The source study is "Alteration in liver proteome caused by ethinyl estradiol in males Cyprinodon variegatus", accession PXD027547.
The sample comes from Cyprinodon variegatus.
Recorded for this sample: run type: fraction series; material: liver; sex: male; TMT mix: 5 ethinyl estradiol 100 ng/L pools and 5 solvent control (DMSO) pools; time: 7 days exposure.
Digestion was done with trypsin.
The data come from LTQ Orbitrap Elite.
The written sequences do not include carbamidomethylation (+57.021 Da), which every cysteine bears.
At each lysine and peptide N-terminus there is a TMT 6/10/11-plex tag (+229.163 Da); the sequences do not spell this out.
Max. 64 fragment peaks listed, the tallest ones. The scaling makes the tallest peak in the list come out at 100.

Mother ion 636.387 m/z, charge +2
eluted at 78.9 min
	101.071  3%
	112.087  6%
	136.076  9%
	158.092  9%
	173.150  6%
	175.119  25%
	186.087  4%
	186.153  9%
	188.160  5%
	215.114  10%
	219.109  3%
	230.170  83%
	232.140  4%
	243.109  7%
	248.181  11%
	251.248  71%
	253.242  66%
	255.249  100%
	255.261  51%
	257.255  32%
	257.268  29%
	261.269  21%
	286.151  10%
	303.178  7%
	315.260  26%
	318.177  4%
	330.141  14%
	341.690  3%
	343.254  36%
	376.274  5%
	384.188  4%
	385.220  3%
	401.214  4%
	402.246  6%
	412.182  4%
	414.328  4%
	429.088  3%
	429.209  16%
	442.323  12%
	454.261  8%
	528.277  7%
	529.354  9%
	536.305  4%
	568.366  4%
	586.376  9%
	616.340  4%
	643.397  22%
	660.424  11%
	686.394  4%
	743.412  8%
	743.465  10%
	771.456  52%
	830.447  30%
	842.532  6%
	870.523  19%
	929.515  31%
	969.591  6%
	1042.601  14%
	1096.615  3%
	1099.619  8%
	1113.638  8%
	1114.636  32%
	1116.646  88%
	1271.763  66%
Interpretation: LVSGGQVVAGR
Estimated probability: 0.99
Also possible: none in contention
PTMs: only the fixed ones
Chemical formula: C52[13C]4H99N16[15N]O16
Calculated monoisotopic mass: 1270.7560 Da
Matched intensity: 46%
Bond coverage: 10 of 10
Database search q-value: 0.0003
From protein: Adipocyte plasma membrane-associated protein (A0A3Q2DY95)
Position in protein: 171-181
Protein's organism: Cyprinodon variegatus
Neutral mass: 1270.759 Da
Stretches of unproven order: none
Peaks accounted for:
	101.071  3% (imm. Q)
	112.087  6% (imm. R-NH3)
	136.076  9% (none)
	158.092  9% (y1-NH3)
	173.150  6% (none)
	175.119  25% (y1)
	186.087  4% (none)
	186.153  9% (none)
	188.160  5% (none)
	215.114  10% (y2-NH3)
	219.109  3% (none)
	230.170  83% (cleaved tag)
	232.140  4% (y2)
	243.109  7% (GGQ internal)
	248.181  11% (none)
	251.248  71% (none)
	253.242  66% (none)
	255.249  100% (none)
	255.261  51% (none)
	257.255  32% (none)
	257.268  29% (none)
	261.269  21% (none)
	286.151  10% (y3-NH3)
	303.178  7% (y3)
	315.260  26% (a1)
	318.177  4% (none)
	330.141  14% (SGGQ internal)
	341.690  3% (none)
	343.254  36% (b1)
	376.274  5% (none)
	384.188  4% (none)
	385.220  3% (y4-NH3)
	401.214  4% (none)
	402.246  6% (y4)
	412.182  4% (none)
	414.328  4% (a2)
	429.088  3% (none)
	429.209  16% (none)
	442.323  12% (b2)
	454.261  8% (none)
	528.277  7% (none)
	529.354  9% (b3)
	536.305  4% (none)
	568.366  4% (b4-H2O)
	586.376  9% (b4)
	616.340  4% (none)
	643.397  22% (b5)
	660.424  11% (none)
	686.394  4% (y7)
	743.412  8% (y8)
	743.465  10% (a6)
	771.456  52% (b6)
	830.447  30% (y9)
	842.532  6% (a7)
	870.523  19% (b7)
	929.515  31% (y10)
	969.591  6% (b8)
	1042.601  14% (none)
	1096.615  3% (none)
	1099.619  8% (none)
	1113.638  8% (none)
	1114.636  32% (none)
	1116.646  88% (none)
	1271.763  66% (precursor)